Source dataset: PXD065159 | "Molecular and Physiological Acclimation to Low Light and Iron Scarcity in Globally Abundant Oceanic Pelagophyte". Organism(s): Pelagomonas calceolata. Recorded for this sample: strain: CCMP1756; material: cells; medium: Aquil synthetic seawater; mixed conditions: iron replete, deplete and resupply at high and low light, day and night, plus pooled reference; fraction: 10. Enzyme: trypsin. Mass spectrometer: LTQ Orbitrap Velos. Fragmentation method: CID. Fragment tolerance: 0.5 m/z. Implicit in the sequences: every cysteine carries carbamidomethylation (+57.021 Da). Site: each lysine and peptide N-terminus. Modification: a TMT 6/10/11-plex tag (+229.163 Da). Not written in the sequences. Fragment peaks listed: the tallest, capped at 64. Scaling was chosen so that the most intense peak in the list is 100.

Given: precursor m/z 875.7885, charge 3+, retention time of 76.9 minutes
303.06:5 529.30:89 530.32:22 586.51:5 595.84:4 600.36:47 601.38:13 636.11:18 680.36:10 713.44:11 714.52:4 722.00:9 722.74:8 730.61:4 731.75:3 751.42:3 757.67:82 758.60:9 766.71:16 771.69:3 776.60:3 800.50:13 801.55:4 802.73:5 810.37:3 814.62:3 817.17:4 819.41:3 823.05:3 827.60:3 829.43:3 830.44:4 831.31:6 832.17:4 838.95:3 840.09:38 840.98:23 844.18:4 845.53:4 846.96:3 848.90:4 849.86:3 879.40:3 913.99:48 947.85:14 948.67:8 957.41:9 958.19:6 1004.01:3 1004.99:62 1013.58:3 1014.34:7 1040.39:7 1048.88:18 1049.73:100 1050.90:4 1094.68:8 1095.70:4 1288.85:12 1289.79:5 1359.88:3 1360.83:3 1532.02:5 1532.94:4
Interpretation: QADGYNPLTVATAFFSLAPEGAR
Conf.: 90%
Modifications: only the fixed ones
Chemical formula: C116[13C]4H182N29[15N]O36
Monoisotopic mass: 2624.3438 Da
Intensity explained: 48%
Backbone bonds with an ion: 8 of 22
Source protein: Uncharacterized protein (PCAL00307_LOCUS15671, A0A7S4A0M7)
Location: 344-366
Protein's organism: Pelagomonas calceolata
Neutral mass: 2624.344 Da
Residues whose order the peaks leave open: Q1-V10, T12-A13, P19-R23
Fragment assignments: y5 = 529.30 | y5 isotope = 530.32 | y6 = 600.36 | b11++ = 680.36 | y7 = 713.44 | y7 isotope = 714.52 | b12-H2O++ = 722.00 | b13-H2O++ = 757.67 | b13++ = 766.71 | y8 = 800.50 | y8 isotope = 801.55 | b14++ = 840.09 | b16++ or b7-H2O = 957.41 | b18++ = 1048.88 | y10 = 1094.68 | y10 isotope = 1095.70 | b10 = 1288.85 | b10 isotope = 1289.79 | b11 = 1359.88 | b11 isotope = 1360.83